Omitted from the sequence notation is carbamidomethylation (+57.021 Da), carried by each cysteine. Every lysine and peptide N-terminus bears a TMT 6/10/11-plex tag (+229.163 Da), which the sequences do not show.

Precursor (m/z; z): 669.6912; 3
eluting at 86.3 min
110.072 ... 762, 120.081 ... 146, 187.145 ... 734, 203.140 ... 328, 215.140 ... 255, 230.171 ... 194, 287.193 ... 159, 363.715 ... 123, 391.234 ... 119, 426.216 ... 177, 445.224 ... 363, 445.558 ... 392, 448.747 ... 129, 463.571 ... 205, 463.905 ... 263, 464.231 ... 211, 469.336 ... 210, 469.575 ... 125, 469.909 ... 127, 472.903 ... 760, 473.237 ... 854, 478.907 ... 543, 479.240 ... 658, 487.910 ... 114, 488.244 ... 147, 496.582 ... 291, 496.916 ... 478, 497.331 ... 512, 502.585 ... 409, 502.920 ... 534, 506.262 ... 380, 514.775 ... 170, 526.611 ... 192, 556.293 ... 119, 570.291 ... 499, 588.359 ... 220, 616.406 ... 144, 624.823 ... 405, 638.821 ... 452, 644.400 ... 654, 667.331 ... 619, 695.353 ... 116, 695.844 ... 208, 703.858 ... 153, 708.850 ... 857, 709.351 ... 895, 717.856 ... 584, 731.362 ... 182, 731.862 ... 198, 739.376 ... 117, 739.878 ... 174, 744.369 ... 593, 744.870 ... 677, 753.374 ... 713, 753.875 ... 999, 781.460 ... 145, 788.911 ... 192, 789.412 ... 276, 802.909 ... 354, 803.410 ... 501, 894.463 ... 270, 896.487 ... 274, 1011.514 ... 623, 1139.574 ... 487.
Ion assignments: 203.14 (y2 +LA); 556.29 (y11++); 287.19 (b1 +G); 497.33 (b3 +PI); 644.40 (b4 +F); 781.46 (b5 +H); 391.23 (b5++); 896.49 (b6 +D); 448.75 (b6++); 1011.51 (b7 +D); 506.26 (b7++); 1139.57 (b8 +Q); 570.29 (b8++); 638.82 (b9++ +H); 667.33 (b10++ +G); 717.86 (b11++ +T); 753.37 (b12++ +A); 802.91 (b13++ +V); 803.41 (y15-H2O++); 708.85 (b11-H2O++); 744.37 (b12-H2O++); 894.46 (b15-NH3++); 469.34 (a3); 616.41 (a4); 187.15 (TL-CO internal); 215.14 (TL internal); 110.07 (Imm-H); 120.08 (Imm-F); 230.17 (tag ion); 709.35 (b11-H2O++ isotope); 744.87 (b12-H2O++ isotope); 753.88 (b12++ isotope)
Sequence: GPIFHDDQHGTAVVTLA (0.99)
Modified residues: only the fixed ones
Mass error: +4.6 ppm
Backbone bonds with an ion: 13 of 16
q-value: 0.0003
Protein: Malate dehydrogenase (Oxaloacetate-decarboxylating) (NADP(+)) (Dhaf_3085, B8G047)
Residues: 159-175
Protein's organism: Desulfitobacterium hafniense
Residues whose order the peaks leave open: P2-I3, V14-T15, L16-A17

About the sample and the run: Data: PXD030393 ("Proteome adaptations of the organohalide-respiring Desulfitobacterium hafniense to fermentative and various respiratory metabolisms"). The specimen is from Desulfitobacterium hafniense DCB-2. Digestion: trypsin. Note that the data were acquired on Orbitrap Fusion Lumos with HCD fragmentation.